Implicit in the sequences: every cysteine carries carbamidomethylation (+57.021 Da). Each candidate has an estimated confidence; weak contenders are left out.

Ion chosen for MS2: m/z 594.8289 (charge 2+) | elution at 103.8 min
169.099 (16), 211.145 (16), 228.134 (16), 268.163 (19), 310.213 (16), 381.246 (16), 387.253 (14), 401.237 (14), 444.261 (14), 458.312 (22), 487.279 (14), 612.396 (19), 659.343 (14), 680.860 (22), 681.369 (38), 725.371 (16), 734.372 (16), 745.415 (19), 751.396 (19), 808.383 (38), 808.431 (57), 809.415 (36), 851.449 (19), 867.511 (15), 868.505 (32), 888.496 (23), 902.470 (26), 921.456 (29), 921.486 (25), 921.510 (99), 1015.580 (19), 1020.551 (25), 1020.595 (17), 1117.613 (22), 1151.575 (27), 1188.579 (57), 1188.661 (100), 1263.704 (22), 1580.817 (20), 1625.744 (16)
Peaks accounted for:
  921.486 y7
  1020.551 y8 +V
  1117.613 y9 +P
  169.099 b2 +AP
  268.163 b3 +V
  381.246 b4 +L
What it could be:
  APVLGYWNIR [0.90]
Mods: none | Theoretical neutral mass: 1187.6451 Da | Precursor mass error: -1.6 ppm | Intensity explained: 12% | Taxon: Fasciola hepatica | Precursor neutral mass: 1187.643 Da | Order not shown by the fragments: G5-R10

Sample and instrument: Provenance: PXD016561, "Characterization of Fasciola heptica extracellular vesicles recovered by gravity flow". Organism of origin: Fasciola hepatica. Experimental condition: material: extracellular vesicles from excretory-secretory products; time: adult stage, 5 h culture; extract: gravity flow dialysis isolation. Protein digestion was performed with trypsin.